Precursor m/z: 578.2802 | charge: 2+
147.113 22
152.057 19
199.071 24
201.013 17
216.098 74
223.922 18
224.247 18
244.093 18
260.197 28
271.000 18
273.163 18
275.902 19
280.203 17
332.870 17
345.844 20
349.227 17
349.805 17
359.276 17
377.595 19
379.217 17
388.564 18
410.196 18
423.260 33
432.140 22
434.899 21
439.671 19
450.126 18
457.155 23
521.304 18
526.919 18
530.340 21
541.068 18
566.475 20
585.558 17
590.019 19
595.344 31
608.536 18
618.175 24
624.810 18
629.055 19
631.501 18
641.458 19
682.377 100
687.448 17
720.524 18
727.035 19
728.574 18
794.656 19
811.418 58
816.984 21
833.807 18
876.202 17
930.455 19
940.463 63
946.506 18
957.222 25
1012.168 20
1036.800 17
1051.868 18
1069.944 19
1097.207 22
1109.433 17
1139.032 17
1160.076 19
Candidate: TNEESTAYIK (confidence 99%)
Modified residues: none; Calculated monoisotopic mass: 1154.5455 Da; Mass error: +0.3 ppm; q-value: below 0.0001; Protein: Prefoldin subunit 3 (CHLRE_06g261650v5, A8HXD3)
Assignments: y6 = 682.377; b2 = 216.098; y8 = 940.463; y7 = 811.418; y3 = 423.260; y5 = 595.344; y2 = 260.197; b2-NH3 = 199.071; b4-NH3 = 457.155; y1 = 147.113

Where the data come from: Species: Chlamydomonas reinhardtii. Experimental condition: material: soluble secretome of mating gametes; extract: SDS-PAGE gel slice, tryptic digest. The protein sample was treated with trypsin for digestion. Analysis was carried out on Orbitrap Fusion.